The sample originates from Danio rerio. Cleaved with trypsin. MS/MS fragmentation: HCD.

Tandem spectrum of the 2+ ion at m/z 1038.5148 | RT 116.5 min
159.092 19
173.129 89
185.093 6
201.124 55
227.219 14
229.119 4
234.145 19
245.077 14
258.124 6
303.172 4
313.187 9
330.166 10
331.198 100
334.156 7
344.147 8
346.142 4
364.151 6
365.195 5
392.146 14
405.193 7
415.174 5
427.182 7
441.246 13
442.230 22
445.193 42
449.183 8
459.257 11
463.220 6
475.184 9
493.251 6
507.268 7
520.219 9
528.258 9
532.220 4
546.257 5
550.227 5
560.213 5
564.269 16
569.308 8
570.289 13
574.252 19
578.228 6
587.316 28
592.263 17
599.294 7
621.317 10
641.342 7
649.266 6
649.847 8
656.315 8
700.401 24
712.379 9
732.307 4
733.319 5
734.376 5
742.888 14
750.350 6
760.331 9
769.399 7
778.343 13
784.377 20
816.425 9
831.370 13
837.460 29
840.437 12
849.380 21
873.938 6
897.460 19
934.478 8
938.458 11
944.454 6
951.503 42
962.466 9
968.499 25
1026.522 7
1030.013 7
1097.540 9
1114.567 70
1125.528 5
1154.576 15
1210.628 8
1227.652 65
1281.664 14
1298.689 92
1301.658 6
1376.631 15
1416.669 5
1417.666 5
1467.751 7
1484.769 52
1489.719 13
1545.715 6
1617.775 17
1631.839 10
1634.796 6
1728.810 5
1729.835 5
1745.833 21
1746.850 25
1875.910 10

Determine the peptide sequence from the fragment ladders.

Precursor: m/z 1038.5148; charge: 2+; neutral mass: 2075.015 Da.

y fragments, read from the C-terminus, starting with one water and one proton (19.018):
y2 234.145: +215.127 = a gap, perhaps K + S
y3 331.198: +97.053 = P
y4 459.257: +128.059 = Q
y5 587.316: +128.059 = Q
y6 700.401: +113.085 = L/I
y7 837.460: +137.059 = H
y8 951.503: +114.043 = N
y9 1114.567: +163.064 = Y
y10 1227.652: +113.085 = L/I
y11 1298.689: +71.037 = A
y12 1484.769: +186.080 = W
y13 1631.839: +147.070 = F
y14 1746.850: +115.011 = D
y15 1875.910: +129.060 = E
Whole peptide (MH+) minus the last y ion: 200.11 = a gap, perhaps L/I + S, or T + V

b series, read from the N-terminus, starting from a proton (1.007):
b2 201.124: +200.117 = a gap, perhaps L/I + S, or T + V
b3 330.166: +129.042 = E
b4 445.193: +115.027 = D
b5 592.263: +147.070 = F
b6 778.343: +186.080 = W
b7 849.380: +71.037 = A
b8 962.466: +113.086 = L/I
b9 1125.528: +163.062 = Y
b11 1376.631: +251.103 = a gap, perhaps H + N
b12 1489.719: +113.088 = L/I
b13 1617.775: +128.056 = Q
b14 1745.833: +128.058 = Q
MH+ minus water minus the last b ion: 312.18 = a gap (residues unknown)

Sequence with mass gaps: <200.117>EDFWALYNHLQQP<215.127>. I and L are not distinguished.

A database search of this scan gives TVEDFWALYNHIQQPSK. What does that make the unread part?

- TV: calculated 200.116, observed 200.117
- SK: calculated 215.127, observed 215.127
Calculated mass 2075.011 Da; observed 2075.015 Da.

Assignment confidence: very high
Peaks accounted for: Imm-W 159.092, a2 173.129, int(PS) 185.093, b2 201.124, int(VE) 229.119, y2 234.145, int(ED) 245.077, int(WA) 258.124, y3-H2O 313.187, b3 330.166, y3 331.198, int(FW) 334.156, int(VED) 344.147, int(NHI) 365.195, int(EDF) 392.146, int(FWA) 405.193, int(YNH) 415.174, b4-H2O 427.182, y4-H2O 441.246, y4-NH3 442.230, b4 445.193, int(DFW) 449.183, y4 459.257, int(NHIQ) 493.251, int(HIQQ) 507.268, int(DFWA) 520.219, int(LYNH) 528.258, a5 564.269, y5-H2O 569.308, y5-NH3 570.289, b5-H2O 574.252, int(EDFW) 578.228, y5 587.316, b5 592.263, y11 2+ 649.847, y6 700.401, y12-NH3 2+ 734.376, y12 2+ 742.888, a6 750.350, b6-H2O 760.331, b6 778.343, y13 2+ 816.425, b7-H2O 831.370, y7 837.460, b7 849.380, y14 2+ 873.938, y8-NH3 934.478, y15 2+ 938.458, b8-H2O 944.454, y8 951.503, b8 962.466, y9-NH3 1097.540, y9 1114.567, b9 1125.528, y10-NH3 1210.628, y10 1227.652, y11-NH3 1281.664, y11 1298.689, b11 1376.631, y12-NH3 1467.751, y12 1484.769, b12 1489.719, b13 1617.775, y13 1631.839, b14-NH3 1728.810, y14-NH3 1729.835, b14 1745.833, y14 1746.850, y15 1875.910